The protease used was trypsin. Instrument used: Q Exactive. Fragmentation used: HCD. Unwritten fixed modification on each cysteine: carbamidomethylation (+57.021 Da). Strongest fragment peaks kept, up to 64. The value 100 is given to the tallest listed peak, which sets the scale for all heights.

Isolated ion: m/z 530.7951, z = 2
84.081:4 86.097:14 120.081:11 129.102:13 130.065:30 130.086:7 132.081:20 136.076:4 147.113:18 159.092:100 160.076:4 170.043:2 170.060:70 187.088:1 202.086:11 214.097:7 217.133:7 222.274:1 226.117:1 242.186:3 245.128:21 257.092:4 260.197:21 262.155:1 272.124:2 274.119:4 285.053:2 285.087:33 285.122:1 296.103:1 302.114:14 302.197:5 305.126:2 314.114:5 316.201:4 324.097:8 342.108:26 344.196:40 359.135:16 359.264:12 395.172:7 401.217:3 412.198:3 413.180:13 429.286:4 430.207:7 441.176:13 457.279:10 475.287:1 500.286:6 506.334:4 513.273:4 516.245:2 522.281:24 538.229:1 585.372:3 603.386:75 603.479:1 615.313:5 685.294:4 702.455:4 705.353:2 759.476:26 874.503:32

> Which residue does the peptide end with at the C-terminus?
Lysine, written K.

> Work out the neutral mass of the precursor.
The value is 1059.576 Da, the product of (m/z − 1.00728) and 2.

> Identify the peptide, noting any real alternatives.
WDGVPFVLK
Match probability: 0.99
Not ruled out: n/a

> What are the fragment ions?
159.092: W immonium
603.386: y5
344.196: internal-VPF
874.503: y8
759.476: y7
522.281: precursor-NH3++
245.128: internal-PF
260.197: y2
147.113: y1
359.135: b3
86.097: L/I immonium
302.114: b2
129.102: y1-H2O
359.264: y3
120.081: F immonium
457.279: internal-PFVL
130.086: y1-NH3
217.133: internal-PF-CO
302.197: y5++
84.081: K-NH3 immonium
274.119: a2
702.455: y6
506.334: y4
401.217: internal-GVPF
242.186: y2-H2O
272.124: internal-DGV

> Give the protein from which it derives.
Glucose-6-phosphate 1-dehydrogenase (PSYICH_LOCUS7946, A0A9P0CYF4), residues 362 to 370 (other genes whose proteins hold it: 1).